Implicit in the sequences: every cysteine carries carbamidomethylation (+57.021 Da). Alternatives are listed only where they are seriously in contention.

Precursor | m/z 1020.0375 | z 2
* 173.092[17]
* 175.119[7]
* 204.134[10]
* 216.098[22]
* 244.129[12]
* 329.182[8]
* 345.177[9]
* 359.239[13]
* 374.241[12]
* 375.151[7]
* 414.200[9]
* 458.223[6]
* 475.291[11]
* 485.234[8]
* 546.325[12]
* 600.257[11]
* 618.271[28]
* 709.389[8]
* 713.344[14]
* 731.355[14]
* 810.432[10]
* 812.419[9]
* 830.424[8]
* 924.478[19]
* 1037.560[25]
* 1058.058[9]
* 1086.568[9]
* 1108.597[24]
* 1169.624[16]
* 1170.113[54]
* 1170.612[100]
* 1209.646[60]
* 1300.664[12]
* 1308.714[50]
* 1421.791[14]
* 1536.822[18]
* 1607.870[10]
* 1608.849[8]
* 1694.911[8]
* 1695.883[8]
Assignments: 204.134 (y2) | 374.241 (y4) | 475.291 (y5) | 546.325 (y6) | 709.389 (y7) | 810.432 (y8) | 924.478 (y9) | 1037.560 (y10) | 1108.597 (y11) | 1209.646 (y12) | 1308.714 (y13) | 1421.791 (y14) | 1536.822 (y15) | 1607.870 (y16) | 1694.911 (y17) | 173.092 (b2) | 244.129 (b3) | 345.177 (b4) | 618.271 (b7) | 731.355 (b8) | 830.424 (b9) | 414.200 (b5-H2O) | 485.234 (b6-H2O) | 600.257 (b7-H2O) | 713.344 (b8-H2O) | 812.419 (b9-H2O) | 216.098 (NT internal) | 329.182 (LNT internal) | 375.151 (TSAD internal)
Call: TAATSADIVTALNTYATGLGK
Posterior probability: 99%
Theoretical neutral mass: 2038.0582 Da | Bond coverage: 17 of 20 | Protein: Flagellin (flgL1, Q1MLC9) | Protein positions: 151-171 | Taxon: Rhizobium johnstonii | Order not fixed by the main ion series: T1-A2, G18-L19, G20-K21

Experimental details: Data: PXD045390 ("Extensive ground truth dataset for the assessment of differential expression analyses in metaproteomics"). Proteins were cut into peptides with trypsin. Acquisition details: instrument Orbitrap Exploris 480, fragmentation HCD.